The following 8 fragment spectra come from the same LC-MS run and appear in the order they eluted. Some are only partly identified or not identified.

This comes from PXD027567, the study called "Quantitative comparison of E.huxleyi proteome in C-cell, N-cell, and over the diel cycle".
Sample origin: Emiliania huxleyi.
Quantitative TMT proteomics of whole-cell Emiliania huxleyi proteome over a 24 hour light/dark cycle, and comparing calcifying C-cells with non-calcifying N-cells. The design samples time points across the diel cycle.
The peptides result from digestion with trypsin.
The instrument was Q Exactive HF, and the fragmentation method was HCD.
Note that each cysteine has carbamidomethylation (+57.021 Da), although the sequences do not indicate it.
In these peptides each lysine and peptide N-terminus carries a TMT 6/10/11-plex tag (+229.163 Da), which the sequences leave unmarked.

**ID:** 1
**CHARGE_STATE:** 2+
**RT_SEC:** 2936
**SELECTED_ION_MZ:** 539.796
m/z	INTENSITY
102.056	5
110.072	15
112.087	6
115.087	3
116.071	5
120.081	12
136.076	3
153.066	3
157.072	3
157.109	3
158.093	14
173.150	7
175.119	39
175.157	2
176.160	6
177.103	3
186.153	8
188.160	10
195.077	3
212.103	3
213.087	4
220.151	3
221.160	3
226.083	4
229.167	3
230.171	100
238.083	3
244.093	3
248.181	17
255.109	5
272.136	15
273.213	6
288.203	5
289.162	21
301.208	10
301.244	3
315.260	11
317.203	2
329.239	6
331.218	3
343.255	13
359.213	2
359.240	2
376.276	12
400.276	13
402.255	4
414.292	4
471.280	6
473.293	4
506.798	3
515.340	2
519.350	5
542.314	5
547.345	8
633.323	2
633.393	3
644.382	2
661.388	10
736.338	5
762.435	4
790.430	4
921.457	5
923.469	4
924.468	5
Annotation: E immonium (102.056), R-NH3 immonium (112.087), F immonium (120.081), y(1)-H2O (157.109), y(1)-NH3 (158.093), y(1) (175.119), cleaved tag (230.171), y(2)-NH3 (272.136), y(2) (289.162), a(1) (315.260), b(1) (343.255), b(2) (400.276), a(3) (519.350), b(3) (547.345), a(4) (633.393), b(4) (661.388), y(6) (736.338), a(5) (762.435), b(5) (790.430)
Peptide candidates:
  IGFNENR (good, 85%)
Mods: only the fixed ones
Elemental formula: C44[13C]4H76N13[15N]O14
Explained intensity: 57%
Bond coverage: 6 of 6
Species: Emiliania huxleyi

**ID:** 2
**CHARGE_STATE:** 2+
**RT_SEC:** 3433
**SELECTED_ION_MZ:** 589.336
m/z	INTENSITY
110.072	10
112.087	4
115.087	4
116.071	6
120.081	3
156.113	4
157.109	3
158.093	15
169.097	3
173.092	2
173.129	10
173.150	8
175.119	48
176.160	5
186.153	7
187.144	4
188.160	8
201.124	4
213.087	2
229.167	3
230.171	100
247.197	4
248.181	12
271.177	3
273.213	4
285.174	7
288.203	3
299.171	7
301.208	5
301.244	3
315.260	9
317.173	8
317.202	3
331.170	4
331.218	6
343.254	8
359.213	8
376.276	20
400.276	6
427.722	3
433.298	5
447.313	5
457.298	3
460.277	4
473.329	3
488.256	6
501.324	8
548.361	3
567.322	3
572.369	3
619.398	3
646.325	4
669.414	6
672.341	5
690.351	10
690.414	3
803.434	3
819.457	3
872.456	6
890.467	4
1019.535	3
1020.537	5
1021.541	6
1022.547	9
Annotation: R-NH3 immonium (112.087), y(1)-H2O (157.109), y(1)-NH3 (158.093), y(1) (175.119), cleaved tag (230.171), y(2)-NH3 (271.177), y(2) (288.203), a(1) (331.218), b(1) (359.213), b(2) (488.256), b(4)-H2O (672.341), b(4) (690.351), y(6) (690.414), b(5) (803.434), y(7) (819.457), b(6)-H2O (872.456), b(6) (890.467)
Peptide candidates:
  EETTISIR (fair, 80%)

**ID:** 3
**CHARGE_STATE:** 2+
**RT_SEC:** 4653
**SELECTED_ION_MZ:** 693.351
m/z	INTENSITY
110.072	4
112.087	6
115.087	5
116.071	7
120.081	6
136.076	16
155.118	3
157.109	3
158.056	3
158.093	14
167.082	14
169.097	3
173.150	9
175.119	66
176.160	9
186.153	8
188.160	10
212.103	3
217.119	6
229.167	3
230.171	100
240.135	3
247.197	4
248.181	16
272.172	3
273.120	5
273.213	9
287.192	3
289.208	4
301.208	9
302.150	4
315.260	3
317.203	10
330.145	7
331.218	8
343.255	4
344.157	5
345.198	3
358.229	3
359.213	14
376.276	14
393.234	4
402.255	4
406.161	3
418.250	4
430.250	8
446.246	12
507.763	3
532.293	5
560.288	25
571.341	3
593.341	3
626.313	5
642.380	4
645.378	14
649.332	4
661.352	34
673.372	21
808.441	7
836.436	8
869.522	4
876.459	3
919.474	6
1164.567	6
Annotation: -
Peptide candidates: unidentified

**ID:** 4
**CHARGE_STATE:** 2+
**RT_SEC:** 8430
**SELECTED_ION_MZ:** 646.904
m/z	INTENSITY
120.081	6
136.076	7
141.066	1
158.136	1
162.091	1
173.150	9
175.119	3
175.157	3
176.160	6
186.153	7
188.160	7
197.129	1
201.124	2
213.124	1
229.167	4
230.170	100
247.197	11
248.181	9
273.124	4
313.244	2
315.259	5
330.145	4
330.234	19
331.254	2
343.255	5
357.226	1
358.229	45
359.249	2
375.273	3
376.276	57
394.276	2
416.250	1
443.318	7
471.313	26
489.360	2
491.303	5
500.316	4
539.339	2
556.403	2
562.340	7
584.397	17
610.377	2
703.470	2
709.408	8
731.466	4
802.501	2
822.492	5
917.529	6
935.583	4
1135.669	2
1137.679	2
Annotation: F immonium (120.081), cleaved tag (230.170), a(1) (315.259), b(1) (343.255), y(1)-NH3 (359.249), y(1) (376.276), a(3) (443.318), b(3) (471.313), y(2) (491.303), a(4) (556.403), b(4) (584.397), y(4) (709.408), b(6) (802.501), y(5) (822.492), b(7) (917.529)
Peptide candidates:
  LAGLAFDK (speculative, 35%)
  LAGLFADK (speculative, 15%)
These differ by one swap of neighbours.

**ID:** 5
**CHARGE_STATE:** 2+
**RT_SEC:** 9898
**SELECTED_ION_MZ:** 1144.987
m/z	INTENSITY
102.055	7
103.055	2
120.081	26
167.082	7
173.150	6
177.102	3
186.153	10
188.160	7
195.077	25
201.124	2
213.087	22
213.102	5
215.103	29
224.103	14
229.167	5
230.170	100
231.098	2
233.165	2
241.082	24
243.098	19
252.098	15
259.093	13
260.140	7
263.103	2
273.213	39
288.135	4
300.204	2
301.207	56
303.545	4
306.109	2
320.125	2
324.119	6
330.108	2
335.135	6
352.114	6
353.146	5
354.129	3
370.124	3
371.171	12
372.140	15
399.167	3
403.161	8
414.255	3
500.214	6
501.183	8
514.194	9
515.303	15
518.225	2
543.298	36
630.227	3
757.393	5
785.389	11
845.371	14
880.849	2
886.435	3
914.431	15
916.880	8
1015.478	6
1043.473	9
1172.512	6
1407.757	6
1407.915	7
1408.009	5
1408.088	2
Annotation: -
Peptide candidates: no reliable match

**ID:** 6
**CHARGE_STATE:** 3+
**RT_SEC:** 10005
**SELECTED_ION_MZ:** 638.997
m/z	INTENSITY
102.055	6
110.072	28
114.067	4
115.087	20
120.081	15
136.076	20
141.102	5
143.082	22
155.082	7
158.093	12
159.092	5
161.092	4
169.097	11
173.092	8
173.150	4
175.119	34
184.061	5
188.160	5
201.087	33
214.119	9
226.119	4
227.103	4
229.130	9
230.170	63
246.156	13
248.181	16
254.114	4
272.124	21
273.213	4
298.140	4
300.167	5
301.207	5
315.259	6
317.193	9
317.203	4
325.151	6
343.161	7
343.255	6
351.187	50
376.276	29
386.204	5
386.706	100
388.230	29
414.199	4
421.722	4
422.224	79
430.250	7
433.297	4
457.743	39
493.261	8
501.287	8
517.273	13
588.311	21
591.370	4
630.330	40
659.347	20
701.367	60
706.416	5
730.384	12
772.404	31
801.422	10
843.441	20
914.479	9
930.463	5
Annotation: -
Peptide candidates: no reliable match

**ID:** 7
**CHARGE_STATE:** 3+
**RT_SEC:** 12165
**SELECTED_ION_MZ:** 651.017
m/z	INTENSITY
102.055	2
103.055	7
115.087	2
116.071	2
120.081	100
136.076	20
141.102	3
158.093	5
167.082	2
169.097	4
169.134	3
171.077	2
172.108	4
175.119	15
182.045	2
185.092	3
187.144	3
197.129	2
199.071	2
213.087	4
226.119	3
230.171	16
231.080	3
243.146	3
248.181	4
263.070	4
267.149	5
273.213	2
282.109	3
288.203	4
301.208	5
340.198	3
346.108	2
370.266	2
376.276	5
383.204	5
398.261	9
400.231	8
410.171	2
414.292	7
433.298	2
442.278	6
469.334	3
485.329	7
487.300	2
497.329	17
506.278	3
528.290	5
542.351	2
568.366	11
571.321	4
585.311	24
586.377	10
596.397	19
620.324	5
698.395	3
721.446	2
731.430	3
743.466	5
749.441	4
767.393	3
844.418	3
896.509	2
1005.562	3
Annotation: F immonium (120.081), internal-AP-CO (141.102), y(1)-NH3 (158.093), internal-AP (169.097), y(1) (175.119), internal-GAP (226.119), cleaved tag (230.171), internal-DM(ox) (263.070), a(2) (370.266), y(4)-NH3 (383.204), b(2) (398.261), y(4) (400.231), internal-FFD (410.171), a(3) (469.334), b(3) (497.329), y(6) (528.290), y(7) (585.311), b(4) (596.397), y(8) (698.395), b(5) (743.466), b(7) (1005.562)
Peptide candidates:
  PAVVFFDM(ox)TIGGAPAGR (good, 95%)
Mods: oxidation on M8
Elemental formula: C86[13C]4H140N21[15N]O24S
Explained intensity: 59%
Bond coverage: 10 of 16
Species: Emiliania huxleyi

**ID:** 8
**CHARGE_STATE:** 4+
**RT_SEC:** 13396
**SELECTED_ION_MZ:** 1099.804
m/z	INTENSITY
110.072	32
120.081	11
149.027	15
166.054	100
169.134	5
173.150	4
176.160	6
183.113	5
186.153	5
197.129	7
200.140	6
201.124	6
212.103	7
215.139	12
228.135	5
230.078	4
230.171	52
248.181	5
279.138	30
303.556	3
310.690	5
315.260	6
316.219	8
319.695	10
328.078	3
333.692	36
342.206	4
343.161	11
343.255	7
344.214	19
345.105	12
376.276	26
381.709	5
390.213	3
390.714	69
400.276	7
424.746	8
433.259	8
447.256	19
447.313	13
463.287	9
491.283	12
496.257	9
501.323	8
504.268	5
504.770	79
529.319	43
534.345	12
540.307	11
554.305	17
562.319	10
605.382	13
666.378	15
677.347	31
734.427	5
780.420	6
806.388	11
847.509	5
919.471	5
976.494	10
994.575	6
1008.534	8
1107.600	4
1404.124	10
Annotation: -
Peptide candidates: no peptide assigned